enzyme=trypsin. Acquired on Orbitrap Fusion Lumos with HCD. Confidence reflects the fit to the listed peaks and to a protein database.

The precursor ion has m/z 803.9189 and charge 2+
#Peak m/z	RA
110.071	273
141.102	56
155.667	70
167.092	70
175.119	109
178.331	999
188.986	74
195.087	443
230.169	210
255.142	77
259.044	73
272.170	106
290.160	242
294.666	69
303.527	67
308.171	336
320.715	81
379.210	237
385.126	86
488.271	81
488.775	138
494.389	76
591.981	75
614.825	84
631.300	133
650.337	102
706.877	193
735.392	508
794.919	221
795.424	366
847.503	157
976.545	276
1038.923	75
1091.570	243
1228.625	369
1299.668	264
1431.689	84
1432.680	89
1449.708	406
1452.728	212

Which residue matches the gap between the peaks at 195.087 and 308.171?
The residue matching the gap of 113.084 is leucine or isoleucine (L/I), residue mass 113.084.

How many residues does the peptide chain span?
12 amino acid residues.

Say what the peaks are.
175.119: y1 +R
272.170: y2 +P
847.503: y5 +MK(tmt)S
976.545: y6 +E
488.775: y6(2+)
1091.570: y7 +D
1228.625: y8 +H
614.825: y8(2+)
1299.668: y9 +A
650.337: y9(2+)
706.877: y10(2+) +L
735.392: y11(2+) +G
195.087: b2 +HG
308.171: b3 +L
379.210: b4 +A
631.300: b6 +HD
255.142: y2-17
1452.728: y11-17
290.160: b3-18
167.092: a2
794.919: prec-18(2+)
110.071: immonium H
230.169: whole tag
795.424: prec-18(2+)+i

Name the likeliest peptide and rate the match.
{"HGLAHDEMK(tmt)SPR": "firm, 99%"}

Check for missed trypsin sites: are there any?
Yes; the enzyme missed 1, after K9.

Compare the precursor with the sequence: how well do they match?
Calculation gives m/z 803.9197, hence an error of -1.0 ppm.